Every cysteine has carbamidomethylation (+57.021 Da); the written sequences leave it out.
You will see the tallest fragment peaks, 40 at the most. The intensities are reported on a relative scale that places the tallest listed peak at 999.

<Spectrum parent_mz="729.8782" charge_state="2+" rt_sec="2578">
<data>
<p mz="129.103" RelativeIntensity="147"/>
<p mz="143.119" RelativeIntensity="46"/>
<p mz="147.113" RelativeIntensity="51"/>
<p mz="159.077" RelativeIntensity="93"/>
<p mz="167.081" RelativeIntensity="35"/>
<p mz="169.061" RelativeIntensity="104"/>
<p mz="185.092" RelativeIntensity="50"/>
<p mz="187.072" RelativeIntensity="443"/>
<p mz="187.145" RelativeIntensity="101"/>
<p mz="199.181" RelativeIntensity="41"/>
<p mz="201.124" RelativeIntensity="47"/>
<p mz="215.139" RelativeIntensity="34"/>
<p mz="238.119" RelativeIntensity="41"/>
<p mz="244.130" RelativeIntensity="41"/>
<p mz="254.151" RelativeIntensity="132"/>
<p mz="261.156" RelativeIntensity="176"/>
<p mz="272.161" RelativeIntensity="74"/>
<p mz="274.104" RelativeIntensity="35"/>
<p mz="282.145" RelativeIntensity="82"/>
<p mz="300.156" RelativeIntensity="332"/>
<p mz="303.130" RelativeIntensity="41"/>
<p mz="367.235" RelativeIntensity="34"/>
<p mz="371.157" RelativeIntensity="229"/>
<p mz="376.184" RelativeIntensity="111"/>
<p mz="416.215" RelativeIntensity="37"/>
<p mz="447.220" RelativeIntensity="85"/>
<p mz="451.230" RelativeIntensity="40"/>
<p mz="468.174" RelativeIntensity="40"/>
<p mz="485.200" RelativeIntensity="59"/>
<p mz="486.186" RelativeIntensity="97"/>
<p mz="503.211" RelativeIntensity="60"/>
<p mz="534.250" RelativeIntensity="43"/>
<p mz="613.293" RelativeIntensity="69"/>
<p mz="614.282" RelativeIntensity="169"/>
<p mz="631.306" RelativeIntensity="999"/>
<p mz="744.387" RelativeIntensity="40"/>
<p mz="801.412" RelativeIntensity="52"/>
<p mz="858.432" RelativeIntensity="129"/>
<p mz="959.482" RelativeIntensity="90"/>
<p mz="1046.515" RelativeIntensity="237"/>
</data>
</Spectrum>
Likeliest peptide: EGIISTGGIPSADNK
Confidence: 99%
Not ruled out: none found
PTMs: none
Molecular formula: C61H103N17O24
Precursor mass error: +3.9 ppm
Explained intensity: 85%
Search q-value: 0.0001
Ion assignments: 129.103 y1-H2O | 147.113 y1 | 159.077 a2 | 167.081 internal PS-H2O | 169.061 b2-H2O | 185.092 internal PS | 187.072 b2 | 201.124 internal IS | 244.130 y2-NH3 | 261.156 y2 | 272.161 a3 | 274.104 internal SAD | 282.145 b3-H2O | 300.156 b3 | 303.130 internal STGG | 371.157 internal PSAD | 376.184 y3 | 447.220 y4 | 485.200 internal PSADN | 534.250 y5 | 613.293 y6-H2O | 614.282 y6-NH3 | 631.306 y6 | 744.387 y7 | 801.412 y8 | 858.432 y9 | 959.482 y10 | 1046.515 y11

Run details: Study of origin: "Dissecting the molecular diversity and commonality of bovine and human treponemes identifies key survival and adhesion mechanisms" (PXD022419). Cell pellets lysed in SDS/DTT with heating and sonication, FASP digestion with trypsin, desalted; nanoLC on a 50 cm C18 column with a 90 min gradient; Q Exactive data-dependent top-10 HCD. Sample conditions: organism: Treponema sp. T19; material: cell pellet. The digestion used trypsin. The data come from Q Exactive.